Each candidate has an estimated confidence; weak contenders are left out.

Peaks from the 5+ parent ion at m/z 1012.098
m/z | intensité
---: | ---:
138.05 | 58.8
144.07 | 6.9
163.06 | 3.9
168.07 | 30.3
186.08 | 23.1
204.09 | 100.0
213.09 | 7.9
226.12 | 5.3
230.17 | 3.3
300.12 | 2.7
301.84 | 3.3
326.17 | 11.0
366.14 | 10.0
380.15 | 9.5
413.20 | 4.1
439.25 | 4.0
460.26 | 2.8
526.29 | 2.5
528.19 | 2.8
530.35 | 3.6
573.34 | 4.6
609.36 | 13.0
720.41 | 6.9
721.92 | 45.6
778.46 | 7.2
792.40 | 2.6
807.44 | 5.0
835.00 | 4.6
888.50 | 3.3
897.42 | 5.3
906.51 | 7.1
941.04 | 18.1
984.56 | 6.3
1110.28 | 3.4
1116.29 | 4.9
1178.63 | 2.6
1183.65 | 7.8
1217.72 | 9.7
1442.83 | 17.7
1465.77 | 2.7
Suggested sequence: not identified

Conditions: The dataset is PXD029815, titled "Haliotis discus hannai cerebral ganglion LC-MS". Organism of origin: Haliotis discus hannai. Ganglia lysed in urea/SDS buffer, trypsin digested, desalted, TMT 10-plex labelled, high-pH C18 fractionated into 10 fractions; EASY-nLC 1200 with Q Exactive HF-X, positive DDA, top-40 HCD. Sample conditions: run type: fraction series; material: cerebral ganglion; time of day: 00:00 (group D) and 12:00 (group L) mixed in TMT set. Digestion enzyme: trypsin. Fragmentation used: HCD.